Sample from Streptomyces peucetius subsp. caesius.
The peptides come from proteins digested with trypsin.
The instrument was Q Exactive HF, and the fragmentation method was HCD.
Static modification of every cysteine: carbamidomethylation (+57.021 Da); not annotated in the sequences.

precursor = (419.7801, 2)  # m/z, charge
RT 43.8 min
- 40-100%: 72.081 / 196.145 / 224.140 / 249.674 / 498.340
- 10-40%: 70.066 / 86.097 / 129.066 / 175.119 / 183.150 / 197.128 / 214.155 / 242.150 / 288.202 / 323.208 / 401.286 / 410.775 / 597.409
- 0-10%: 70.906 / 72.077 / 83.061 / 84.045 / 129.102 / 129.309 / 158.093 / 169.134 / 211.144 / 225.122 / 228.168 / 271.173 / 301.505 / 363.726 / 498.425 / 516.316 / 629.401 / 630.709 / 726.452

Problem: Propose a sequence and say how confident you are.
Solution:
  QIVPILR [99%]

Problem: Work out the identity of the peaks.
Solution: 70.066 [imm P]; 72.081 [imm V]; 84.045 [imm Q-NH3]; 86.097 [imm L/I]; 158.093 [y1-NH3]; 169.134 [VP-CO internal]; 175.119 [y1]; 183.150 [PI-CO internal]; 197.128 [VP internal]; 211.144 [PI internal]; 214.155 [a2]; 224.140 [b2-H2O]; 225.122 [b2-NH3]; 242.150 [b2]; 249.674 [y4++]; 271.173 [y2-NH3]; 288.202 [y2]; 323.208 [b3-H2O]; 401.286 [y3]; 410.775 [prec-H2O++]; 498.340 [y4]; 597.409 [y5]

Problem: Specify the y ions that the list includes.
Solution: y1, y2, y3, y4 and y5.

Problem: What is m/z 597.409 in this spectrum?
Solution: m/z 597.409 is assigned as y5, that is, the last 5 residues (VPILR), charge 1+.

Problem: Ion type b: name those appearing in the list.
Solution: b2.